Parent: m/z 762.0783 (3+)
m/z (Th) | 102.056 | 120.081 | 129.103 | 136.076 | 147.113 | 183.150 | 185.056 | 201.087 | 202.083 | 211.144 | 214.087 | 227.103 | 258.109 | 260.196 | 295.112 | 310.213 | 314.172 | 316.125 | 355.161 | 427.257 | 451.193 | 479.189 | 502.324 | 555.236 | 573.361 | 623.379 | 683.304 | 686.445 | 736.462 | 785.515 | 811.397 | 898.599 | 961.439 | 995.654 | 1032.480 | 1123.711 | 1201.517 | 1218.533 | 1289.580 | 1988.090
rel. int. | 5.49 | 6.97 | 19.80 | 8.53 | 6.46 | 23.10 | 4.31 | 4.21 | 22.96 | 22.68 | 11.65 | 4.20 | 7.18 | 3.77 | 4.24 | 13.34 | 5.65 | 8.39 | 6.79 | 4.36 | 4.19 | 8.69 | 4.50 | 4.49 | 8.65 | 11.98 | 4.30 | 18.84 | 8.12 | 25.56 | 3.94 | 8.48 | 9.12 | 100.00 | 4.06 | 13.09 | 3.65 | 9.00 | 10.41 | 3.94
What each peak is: 147.113 y1 +K | 260.196 y2 +L | 502.324 y4 +EI | 573.361 y5 +A | 686.445 y6 +I | 785.515 y7 +V | 898.599 y8 +L | 995.654 y9 +P | 1123.711 y11 +GA | 202.083 b2 +SN | 316.125 b3 +N | 479.189 b4 +Y | 961.439 b8 | 1032.480 b9 +A | 1218.533 b11 +EG | 1289.580 b12 +A | 129.103 y1-H2O | 185.056 b2-NH3 | 1201.517 b11-NH3 | 451.193 a4 | 183.150 internal PL-CO | 201.087 internal AE | 211.144 internal PL | 227.103 internal PE | 258.109 internal EQ | 310.213 internal PLV | 314.172 internal IAE | 355.161 internal PEQ | 427.257 internal IAEI | 623.379 internal PLVIAE | 102.056 immonium E | 136.076 immonium Y
Leading candidate: SNNYKPEQAEGAPLVIAEILK, confident
Molecular formula: C102H166N26O33 | Precursor error: +0.9 ppm | Cleavages seen: 15 of 20 | Protein match: Uncharacterized protein YpgR (ypgR, P54169) | Position in protein: 28-48 | Organism: Bacillus subtilis | Neutral mass: 2283.213 Da | Order taken from the database: S1-N2, K5-Q8, E18-I19

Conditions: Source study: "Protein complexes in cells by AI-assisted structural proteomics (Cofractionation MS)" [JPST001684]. The sample analysed here came from Bacillus subtilis subsp. subtilis str. 168. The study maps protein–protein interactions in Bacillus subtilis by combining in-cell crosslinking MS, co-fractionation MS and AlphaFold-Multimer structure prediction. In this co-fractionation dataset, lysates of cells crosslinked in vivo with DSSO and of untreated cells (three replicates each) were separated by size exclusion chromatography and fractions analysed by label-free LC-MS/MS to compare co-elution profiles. Conditions of this sample: strain: 168. The proteins had been digested by trypsin. Instrument | Q Exactive.